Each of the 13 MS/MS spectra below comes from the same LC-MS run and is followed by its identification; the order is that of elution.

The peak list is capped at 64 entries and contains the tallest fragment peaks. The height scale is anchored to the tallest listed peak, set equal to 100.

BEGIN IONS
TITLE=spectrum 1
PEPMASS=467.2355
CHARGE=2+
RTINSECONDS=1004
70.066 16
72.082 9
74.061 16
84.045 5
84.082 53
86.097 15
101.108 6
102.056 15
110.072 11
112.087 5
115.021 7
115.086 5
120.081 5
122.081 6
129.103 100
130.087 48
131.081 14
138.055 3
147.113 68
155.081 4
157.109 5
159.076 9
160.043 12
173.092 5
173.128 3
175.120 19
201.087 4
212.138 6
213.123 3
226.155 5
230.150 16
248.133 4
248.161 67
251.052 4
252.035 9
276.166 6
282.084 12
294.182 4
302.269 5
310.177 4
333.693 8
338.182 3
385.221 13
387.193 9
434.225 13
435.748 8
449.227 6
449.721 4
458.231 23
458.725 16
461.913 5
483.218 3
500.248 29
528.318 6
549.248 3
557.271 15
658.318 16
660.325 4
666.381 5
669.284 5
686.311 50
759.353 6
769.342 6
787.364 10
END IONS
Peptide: RLDDGETK, probability 0.99
Precursor error: +0.1 ppm | Intensity explained: 71% | Cleavages seen: 5 of 7 | Observed mass: 932.456 Da
Explained peaks: y1 +K (147.113), y2 +T (248.161), y4 +GE (434.225), y5 +D (549.248), b3 +RLD (385.221), b4 +D (500.248), b5 +G (557.271), b6 +E (686.311), b7 +T (787.364), y1-H2O (129.103), y1-NH3 (130.087), y2-H2O (230.150), y7-H2O (759.353), b4-NH3 (483.218), b6-NH3 (669.284), b7-H2O (769.342), a6 (658.318), parent-H2O^2 (458.231), parent-NH3^2 (458.725), immonium T (74.061), immonium E-H2O (84.045), immonium K-NH3 (84.082), immonium L/I (86.097), immonium K (101.108), immonium E (102.056), immonium R-NH3 (112.087)

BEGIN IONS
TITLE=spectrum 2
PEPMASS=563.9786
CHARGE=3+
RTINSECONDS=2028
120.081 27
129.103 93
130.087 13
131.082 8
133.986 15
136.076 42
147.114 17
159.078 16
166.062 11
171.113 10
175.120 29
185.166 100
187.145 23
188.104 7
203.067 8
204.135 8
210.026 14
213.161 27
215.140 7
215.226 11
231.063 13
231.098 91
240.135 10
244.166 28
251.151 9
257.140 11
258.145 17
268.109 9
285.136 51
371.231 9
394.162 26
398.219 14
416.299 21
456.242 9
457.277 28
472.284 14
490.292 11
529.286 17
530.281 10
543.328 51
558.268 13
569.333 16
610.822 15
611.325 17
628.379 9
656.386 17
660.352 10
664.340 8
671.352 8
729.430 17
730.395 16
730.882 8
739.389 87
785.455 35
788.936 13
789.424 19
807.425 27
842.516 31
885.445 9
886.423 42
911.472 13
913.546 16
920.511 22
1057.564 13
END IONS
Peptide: LVSAVYHLSTGKEGTK, probability 0.99
Precursor error: +2.5 ppm | Intensity explained: 42% | Cleavages seen: 8 of 15 | Observed mass: 1688.914 Da
Explained peaks: y1 +K (147.114), y8 (807.425), y9 +L (920.511), y10 +H (1057.564), y10^2 (529.286), y11^2 +Y (610.822), y12^2 +V (660.352), y14^2 +SA (739.389), y15^2 +V (788.936), b2 +LV (213.161), b4 +SA (371.231), y1-H2O (129.103), y1-NH3 (130.087), y8-H2O (789.424), y14-H2O^2 (730.395), y14-NH3^2 (730.882), a2 (185.166), int. VSA-H2O (240.135), int. VSA (258.145), immonium Y (136.076), y11^2 isotope (611.325)
Likely also present: FHITPDLRK, charge 2, m/z 563.82; its peaks: b2 (285.136), b3 (398.219), y3 (416.299), y5 (628.379), y6 (729.430), y7 (842.516)

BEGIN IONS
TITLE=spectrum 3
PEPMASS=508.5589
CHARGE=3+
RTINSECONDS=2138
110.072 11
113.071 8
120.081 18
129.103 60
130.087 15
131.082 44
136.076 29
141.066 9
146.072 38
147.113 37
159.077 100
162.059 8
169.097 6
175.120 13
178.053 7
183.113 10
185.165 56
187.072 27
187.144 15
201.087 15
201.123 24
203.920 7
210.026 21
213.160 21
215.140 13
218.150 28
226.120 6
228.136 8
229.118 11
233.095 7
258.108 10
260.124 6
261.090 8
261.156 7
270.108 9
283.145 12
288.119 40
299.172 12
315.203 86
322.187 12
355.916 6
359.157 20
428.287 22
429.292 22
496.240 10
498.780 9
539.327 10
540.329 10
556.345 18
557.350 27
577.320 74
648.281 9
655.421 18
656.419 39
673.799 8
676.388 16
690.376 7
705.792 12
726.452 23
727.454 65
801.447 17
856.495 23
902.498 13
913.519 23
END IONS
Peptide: LDC[Carbamidomethyl]DSHQFLM[Oxidation]NK, probability 0.90
Precursor error: +0.3 ppm | Intensity explained: 19% | Cleavages seen: 4 of 11 | Observed mass: 1522.655 Da
Explained peaks: y1 +K (147.113), y2 +N (261.156), y2^2 (131.082), y10^2 (648.281), y11^2 +D (705.792), b2 +LD (229.118), y1-H2O (129.103), y1-NH3 (130.087), y11-CH4SO^2 (673.799), a2 (201.123), immonium H (110.072), immonium F (120.081)

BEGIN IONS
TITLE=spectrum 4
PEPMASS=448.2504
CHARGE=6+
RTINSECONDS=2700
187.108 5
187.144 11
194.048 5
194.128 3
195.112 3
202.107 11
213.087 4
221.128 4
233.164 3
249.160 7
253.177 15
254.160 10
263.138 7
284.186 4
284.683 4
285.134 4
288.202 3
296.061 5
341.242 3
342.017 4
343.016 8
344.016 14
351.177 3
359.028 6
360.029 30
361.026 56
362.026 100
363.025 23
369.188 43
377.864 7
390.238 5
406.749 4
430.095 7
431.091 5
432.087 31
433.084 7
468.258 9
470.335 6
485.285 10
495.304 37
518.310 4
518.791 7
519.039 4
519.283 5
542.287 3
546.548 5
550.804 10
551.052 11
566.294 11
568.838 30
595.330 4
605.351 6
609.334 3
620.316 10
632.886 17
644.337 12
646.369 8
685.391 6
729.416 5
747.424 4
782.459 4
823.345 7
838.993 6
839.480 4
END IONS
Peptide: RPDVQQFHNANIKFPLTHRLPR, probability 0.90
Precursor error: +0.6 ppm | Intensity explained: 23% | Cleavages seen: 9 of 21 | Observed mass: 2683.459 Da
Explained peaks: y6^2 (390.238), y8^2 +PL (495.304), y9^2 +F (568.838), y10^2 +K (632.886), y14^2 (838.993), y15^3 +H (605.351), b2 +RP (254.160), b3 +D (369.188), b4 +V (468.258), b3-H2O (351.177)

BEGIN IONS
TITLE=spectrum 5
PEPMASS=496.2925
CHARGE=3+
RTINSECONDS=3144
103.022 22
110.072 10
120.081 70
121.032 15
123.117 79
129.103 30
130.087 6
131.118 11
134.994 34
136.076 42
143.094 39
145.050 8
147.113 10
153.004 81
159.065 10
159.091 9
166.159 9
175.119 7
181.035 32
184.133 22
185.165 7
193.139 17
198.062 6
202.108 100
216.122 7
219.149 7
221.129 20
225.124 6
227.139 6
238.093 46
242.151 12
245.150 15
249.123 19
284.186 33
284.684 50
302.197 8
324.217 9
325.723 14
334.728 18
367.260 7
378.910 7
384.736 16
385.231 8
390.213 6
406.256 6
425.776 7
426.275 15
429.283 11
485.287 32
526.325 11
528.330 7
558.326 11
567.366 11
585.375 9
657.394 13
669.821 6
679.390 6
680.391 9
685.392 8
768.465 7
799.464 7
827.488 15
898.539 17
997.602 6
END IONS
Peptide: IQTFVAGIVEGPKK, probability 0.90
Precursor error: +0.1 ppm | Intensity explained: 16% | Cleavages seen: 7 of 13 | Observed mass: 1485.856 Da
Explained peaks: y1 +K (147.113), y4 +GPK (429.283), y5 +E (558.326), y6 +V (657.394), y9 +AGI (898.539), y10 +V (997.602), b2 +IQ (242.151), y1-H2O (129.103), y1-NH3 (130.087), b2-NH3 (225.124), immonium F (120.081)

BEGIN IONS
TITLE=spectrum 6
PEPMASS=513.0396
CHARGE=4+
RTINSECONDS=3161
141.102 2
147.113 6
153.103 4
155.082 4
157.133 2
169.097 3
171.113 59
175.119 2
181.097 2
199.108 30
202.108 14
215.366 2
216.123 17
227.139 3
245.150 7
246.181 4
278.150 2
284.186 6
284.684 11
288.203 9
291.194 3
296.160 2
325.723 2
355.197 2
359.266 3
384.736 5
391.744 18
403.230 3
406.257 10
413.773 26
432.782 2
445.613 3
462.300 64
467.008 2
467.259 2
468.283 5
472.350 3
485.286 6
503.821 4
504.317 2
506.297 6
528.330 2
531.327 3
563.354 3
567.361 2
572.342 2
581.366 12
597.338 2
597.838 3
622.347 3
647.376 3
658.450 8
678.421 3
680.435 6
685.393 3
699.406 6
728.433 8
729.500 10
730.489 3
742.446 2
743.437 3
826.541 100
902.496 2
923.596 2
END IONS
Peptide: ALHEEINVKIEEIKDLR, probability 0.90
Precursor error: +1.3 ppm | Intensity explained: 6% | Cleavages seen: 7 of 16 | Observed mass: 2048.129 Da
Explained peaks: y1 +R (175.119), y2 +L (288.203), y3 +D (403.230), y4 +K (531.327), y7 +EEI (902.496), y9^2 +KI (572.342), y15^3 (622.347), y15^4 (467.008), a2 (157.133), y15^4 isotope (467.259)
Likely also present: TPPASVLLVK, charge 2, m/z 512.82; its peaks: y1 (147.113), b2 (199.108), y2 (246.181), b3 (296.160), y3 (359.266), y4 (472.350), y6 (658.450), y8 (826.541), y9 (923.596)

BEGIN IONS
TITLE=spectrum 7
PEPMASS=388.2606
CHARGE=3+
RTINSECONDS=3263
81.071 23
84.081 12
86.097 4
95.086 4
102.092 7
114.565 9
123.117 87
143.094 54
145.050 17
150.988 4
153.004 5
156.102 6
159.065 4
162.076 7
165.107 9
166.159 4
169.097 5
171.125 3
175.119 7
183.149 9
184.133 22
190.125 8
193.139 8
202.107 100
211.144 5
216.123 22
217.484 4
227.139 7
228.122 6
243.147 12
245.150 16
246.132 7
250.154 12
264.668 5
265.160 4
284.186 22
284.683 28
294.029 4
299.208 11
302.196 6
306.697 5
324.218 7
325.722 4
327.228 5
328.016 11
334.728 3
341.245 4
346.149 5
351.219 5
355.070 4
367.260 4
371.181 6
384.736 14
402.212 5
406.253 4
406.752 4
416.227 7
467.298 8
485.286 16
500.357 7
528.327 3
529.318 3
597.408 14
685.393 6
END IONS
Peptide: GKLPAVPIIVR, probability 0.90
Precursor error: +0.2 ppm | Intensity explained: 9% | Cleavages seen: 5 of 10 | Observed mass: 1161.760 Da
Explained peaks: y1 +R (175.119), y4 +IIV (500.357), y5 +P (597.408), b3 +GKL (299.208), b5 +PA (467.298), b2-NH3 (169.097), immonium K-NH3 (84.081), immonium L/I (86.097)

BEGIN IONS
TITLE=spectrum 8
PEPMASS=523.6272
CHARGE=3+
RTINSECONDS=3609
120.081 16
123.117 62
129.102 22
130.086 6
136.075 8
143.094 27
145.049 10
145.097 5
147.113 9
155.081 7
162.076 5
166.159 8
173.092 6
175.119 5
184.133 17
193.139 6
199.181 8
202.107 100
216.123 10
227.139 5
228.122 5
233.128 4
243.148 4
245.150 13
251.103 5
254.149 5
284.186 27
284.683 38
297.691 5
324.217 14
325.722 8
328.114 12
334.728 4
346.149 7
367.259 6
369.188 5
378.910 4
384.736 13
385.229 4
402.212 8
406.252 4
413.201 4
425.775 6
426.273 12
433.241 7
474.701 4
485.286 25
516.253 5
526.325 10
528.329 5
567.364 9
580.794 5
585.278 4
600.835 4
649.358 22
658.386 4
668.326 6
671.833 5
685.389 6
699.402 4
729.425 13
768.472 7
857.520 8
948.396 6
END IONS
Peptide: ATVPDDIKAELLQR, probability 0.90
Precursor error: +1.8 ppm | Intensity explained: 12% | Cleavages seen: 7 of 13 | Observed mass: 1567.860 Da
Explained peaks: y1 +R (175.119), y5 (658.386), y6 +A (729.425), y7 +K (857.520), y10^2 +DDI (600.835), y11^2 +P (649.358), y11^3 (433.241), b2 +AT (173.092), b2-H2O (155.081), b3-H2O (254.149), a2 (145.097)

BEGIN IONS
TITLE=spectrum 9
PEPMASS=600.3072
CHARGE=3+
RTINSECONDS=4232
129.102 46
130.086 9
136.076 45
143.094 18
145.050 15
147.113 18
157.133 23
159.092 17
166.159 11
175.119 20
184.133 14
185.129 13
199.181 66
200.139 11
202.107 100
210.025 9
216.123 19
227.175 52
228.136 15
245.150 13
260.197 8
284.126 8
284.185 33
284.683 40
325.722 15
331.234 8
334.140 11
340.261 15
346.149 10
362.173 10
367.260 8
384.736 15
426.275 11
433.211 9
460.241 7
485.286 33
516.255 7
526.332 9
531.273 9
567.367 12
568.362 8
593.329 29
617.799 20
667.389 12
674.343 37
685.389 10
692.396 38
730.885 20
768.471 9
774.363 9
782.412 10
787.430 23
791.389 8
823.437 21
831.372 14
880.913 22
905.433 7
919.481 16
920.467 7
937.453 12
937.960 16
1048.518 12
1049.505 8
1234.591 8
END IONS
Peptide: [Acetyl]-ASTKPTYNAMVFDAIK, probability 0.99
Precursor error: +1.5 ppm | Intensity explained: 21% | Cleavages seen: 8 of 15 | Observed mass: 1797.900 Da
Explained peaks: y1 +K (147.113), y2 +I (260.197), y3 +A (331.234), y5 +FD (593.329), y6 +V (692.396), y7 +M (823.437), b7 (791.389), b8 +N (905.433), y1-H2O (129.102), y1-NH3 (130.086), b3-H2O (284.126), b7-NH3 (774.363), immonium Y (136.076)
Likely also present: LLLILWEHDHEIIR, charge 3, m/z 600.68; its peaks: y1 (175.119), b2 (227.175), b3 (340.261), y5 (667.389), y6 (782.412), y8 (1048.518), y9 (1234.591)

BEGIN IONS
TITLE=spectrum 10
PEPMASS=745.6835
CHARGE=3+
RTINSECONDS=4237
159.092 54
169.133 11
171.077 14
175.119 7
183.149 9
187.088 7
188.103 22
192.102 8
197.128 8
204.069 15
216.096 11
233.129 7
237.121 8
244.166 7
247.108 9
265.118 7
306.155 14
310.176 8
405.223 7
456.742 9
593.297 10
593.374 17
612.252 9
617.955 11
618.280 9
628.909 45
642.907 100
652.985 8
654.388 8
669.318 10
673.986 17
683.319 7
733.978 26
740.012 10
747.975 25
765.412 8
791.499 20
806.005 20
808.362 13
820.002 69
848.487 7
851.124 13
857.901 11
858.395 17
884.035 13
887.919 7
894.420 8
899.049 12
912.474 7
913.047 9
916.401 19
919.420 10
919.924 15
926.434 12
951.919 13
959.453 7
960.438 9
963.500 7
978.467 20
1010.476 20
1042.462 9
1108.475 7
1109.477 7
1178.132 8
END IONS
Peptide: NTPAHVYDYFDFFARM[Oxidation]PK, probability 0.90
Precursor error: +1.4 ppm | Intensity explained: 19% | Cleavages seen: 8 of 17 | Observed mass: 2234.029 Da
Explained peaks: y2 +PK (244.166), y6 (765.412), y7 +F (912.474), y7^2 (456.742), y10^2 +YFD (669.318), y12^2 +YD (808.362), y13^2 +V (857.901), y14^2 +H (926.434), y16^2 +PA (1010.476), y16^3 (673.986), b2 +NT (216.096), y8-CH4SO (963.500), a2 (188.103), parent-NH3^3 (740.012), y13^2 isotope (858.395)

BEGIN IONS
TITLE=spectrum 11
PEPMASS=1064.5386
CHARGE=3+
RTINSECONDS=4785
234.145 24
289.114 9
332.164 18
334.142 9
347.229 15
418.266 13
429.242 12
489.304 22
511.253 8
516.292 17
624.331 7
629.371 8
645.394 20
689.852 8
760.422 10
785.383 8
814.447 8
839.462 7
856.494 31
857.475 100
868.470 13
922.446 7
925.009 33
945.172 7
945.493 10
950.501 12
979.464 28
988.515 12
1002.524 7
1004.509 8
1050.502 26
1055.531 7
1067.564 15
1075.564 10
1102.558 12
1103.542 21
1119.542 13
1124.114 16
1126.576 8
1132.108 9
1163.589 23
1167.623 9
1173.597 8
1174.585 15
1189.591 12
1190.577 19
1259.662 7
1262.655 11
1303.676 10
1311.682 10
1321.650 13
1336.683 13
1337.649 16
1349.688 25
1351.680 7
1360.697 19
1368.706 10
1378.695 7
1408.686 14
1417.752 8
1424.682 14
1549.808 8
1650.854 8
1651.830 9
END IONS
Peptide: SSNINGKLSYSNLYTSISVLAGHYASYGPK, probability 0.90
Precursor error: +0.1 ppm | Intensity explained: 24% | Cleavages seen: 12 of 29 | Observed mass: 3190.594 Da
Explained peaks: y7 (785.383), y8 +H (922.446), y9 +G (979.464), y10 +A (1050.502), y11 +L (1163.589), y12 +V (1262.655), y13 +S (1349.688), y15 +SI (1549.808), y16 +T (1650.854), y22^2 (1189.591), b3 +SSN (289.114), b8 (814.447), b13 (1378.695), b13^2 (689.852), y20-H2O^2 (1055.531), b13-H2O (1360.697), b22-H2O^2 (1126.576)

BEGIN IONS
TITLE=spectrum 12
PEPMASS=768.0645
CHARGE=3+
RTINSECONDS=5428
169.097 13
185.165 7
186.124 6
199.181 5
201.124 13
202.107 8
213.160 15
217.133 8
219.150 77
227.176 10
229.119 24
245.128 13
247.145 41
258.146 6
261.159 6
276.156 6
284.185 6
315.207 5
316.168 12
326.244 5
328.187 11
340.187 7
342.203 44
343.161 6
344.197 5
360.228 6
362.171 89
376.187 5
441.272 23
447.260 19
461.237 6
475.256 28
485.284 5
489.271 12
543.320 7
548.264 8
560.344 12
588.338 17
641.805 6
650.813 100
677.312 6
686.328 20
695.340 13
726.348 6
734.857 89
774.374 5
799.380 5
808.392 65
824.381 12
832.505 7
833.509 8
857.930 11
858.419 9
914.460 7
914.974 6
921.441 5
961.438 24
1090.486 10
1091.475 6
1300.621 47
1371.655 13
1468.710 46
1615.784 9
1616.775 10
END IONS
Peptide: FVDLLVFPAPLEHEFSGQEK, probability 0.99
Precursor error: +1.5 ppm | Intensity explained: 90% | Cleavages seen: 15 of 19 | Observed mass: 2301.172 Da
Explained peaks: y2 +EK (276.156), y4 +GQ (461.237), y5 +S (548.264), y6 +F (695.340), y7 +E (824.381), y8 +H (961.438), y9 +E (1090.486), y11 +PL (1300.621), y11^2 (650.813), y12 +A (1371.655), y12^2 (686.328), y13 +P (1468.710), y13^2 (734.857), y14 +F (1615.784), y14^2 (808.392), y15^2 +V (857.930), y16^2 +L (914.460), b2 +FV (247.145), b3 +D (362.171), b4 +L (475.256), b5 +L (588.338), y2-H2O (258.146), y11-H2O^2 (641.805), y13-NH3^2 (726.348), y14-H2O^2 (799.380), a2 (219.150), a4 (447.260), a5 (560.344), int. PA (169.097), int. LV-CO (185.165), int. LL-CO (199.181), int. DL-CO (201.124), int. LV (213.160), int. FP-CO (217.133), int. LL (227.176), int. DL (229.119), int. FP (245.128), int. FPA (316.168), int. LLV (326.244), int. VDL (328.187), int. PLE (340.187), int. DLL (342.203), int. VFP (344.197), int. LVF (360.228), int. VDLL (441.272), y14 isotope (1616.775)

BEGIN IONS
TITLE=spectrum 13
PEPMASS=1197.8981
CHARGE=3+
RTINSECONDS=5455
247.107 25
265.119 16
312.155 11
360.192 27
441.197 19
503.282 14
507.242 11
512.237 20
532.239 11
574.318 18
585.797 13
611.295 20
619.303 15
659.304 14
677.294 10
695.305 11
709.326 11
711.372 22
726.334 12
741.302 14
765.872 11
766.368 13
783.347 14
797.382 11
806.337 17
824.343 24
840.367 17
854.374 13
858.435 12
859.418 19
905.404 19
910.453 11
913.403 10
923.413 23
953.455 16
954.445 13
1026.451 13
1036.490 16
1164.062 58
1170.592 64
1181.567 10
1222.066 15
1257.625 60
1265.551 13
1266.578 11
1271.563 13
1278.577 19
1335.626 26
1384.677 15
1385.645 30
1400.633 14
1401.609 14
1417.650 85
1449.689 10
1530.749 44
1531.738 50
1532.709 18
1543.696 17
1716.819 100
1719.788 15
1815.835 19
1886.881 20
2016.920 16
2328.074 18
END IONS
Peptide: YTLEGMEVINDPDVEAVWIC[Carbamidomethyl]SPSQFHADQIK, probability 0.99
Precursor error: +0.8 ppm | Intensity explained: 61% | Cleavages seen: 16 of 30 | Observed mass: 3590.672 Da
Explained peaks: y4 (503.282), y5 +A (574.318), y6 +H (711.372), y7 +F (858.435), y10 +PSQ (1170.592), y10^2 (585.797), y11 +S (1257.625), y12 +C[Carbamidomethyl] (1417.650), y12^2 (709.326), y13 +I (1530.749), y13^2 (765.872), y14 +W (1716.819), y20^2 (1164.062), y22^2 +ND (1278.577), y24^2 +VI (1384.677), b2 +YT (265.119), b4 +LE (507.242), b6 +GM (695.305), b7 +E (824.343), b8 +V (923.413), b9 +I (1036.490), b11 +ND (1265.551), y12-NH3 (1400.633), b2-H2O (247.107), b3-H2O (360.192), b6-H2O (677.294), b7-H2O (806.337), b8-H2O (905.404), int. PDV (312.155), int. PDVE (441.197), int. PDVEA (512.237), y13^2 isotope (766.368)

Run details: Source organism: Ectocarpus siliculosus. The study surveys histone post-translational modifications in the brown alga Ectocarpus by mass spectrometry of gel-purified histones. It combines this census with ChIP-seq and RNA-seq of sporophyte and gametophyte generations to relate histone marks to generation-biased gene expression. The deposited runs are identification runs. Sample details: strain: Ec32; material: histones from isolated nuclei; extract: acid-extracted histones, SDS-PAGE gel band, protease digest. Protease used: trypsin. Fragment spectra were generated by HCD and measured on Q Exactive HF-X.